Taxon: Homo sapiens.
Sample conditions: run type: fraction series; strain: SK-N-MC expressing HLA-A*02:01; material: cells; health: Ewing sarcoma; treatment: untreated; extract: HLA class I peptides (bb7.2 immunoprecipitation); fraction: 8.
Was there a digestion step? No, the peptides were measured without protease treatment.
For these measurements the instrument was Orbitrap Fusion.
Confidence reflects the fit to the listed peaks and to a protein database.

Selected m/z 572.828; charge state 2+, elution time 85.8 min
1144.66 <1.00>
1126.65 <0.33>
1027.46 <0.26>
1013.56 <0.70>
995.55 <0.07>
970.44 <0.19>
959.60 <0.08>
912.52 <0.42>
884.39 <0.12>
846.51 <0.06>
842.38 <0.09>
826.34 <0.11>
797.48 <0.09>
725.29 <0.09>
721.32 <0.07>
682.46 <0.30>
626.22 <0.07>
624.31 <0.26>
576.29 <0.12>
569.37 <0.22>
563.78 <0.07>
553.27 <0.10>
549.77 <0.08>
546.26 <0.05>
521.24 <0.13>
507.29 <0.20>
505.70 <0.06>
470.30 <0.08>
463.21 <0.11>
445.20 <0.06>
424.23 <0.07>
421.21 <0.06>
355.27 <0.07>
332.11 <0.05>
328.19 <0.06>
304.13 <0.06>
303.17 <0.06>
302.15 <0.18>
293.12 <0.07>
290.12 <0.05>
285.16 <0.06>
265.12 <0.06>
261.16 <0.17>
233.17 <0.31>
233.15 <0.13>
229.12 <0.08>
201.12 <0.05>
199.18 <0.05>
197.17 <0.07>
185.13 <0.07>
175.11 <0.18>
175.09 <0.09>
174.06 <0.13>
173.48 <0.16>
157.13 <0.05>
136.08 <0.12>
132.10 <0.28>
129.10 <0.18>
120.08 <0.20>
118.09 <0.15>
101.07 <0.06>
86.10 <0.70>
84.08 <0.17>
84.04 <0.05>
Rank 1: KILDVIDDTI - 99%
Molecular formula: C51H89N11O18; Matched intensity: 49%; Backbone bonds with an ion: 7 of 9; Protein: Transcription factor TFIIIB component B'' homolog (BDP1, A6H8Y1); Location: 887-896; Precursor neutral mass: 1143.641 Da; Residues whose order the peaks leave open: K1-L3
Labelled peaks:
  132.10 y1
  233.15 y2
  463.21 y4
  576.29 y5
  355.27 b3
  470.30 b4
  569.37 b5
  682.46 b6
  797.48 b7
  912.52 b8
  1013.56 b9
  507.29 b9²⁺
  445.20 y4-H2O
  995.55 b9-H2O
  1144.66 prec
  328.19 internal-LDV
  332.11 internal-DDT
  84.08 Imm-K-NH3
  86.10 Imm-L/I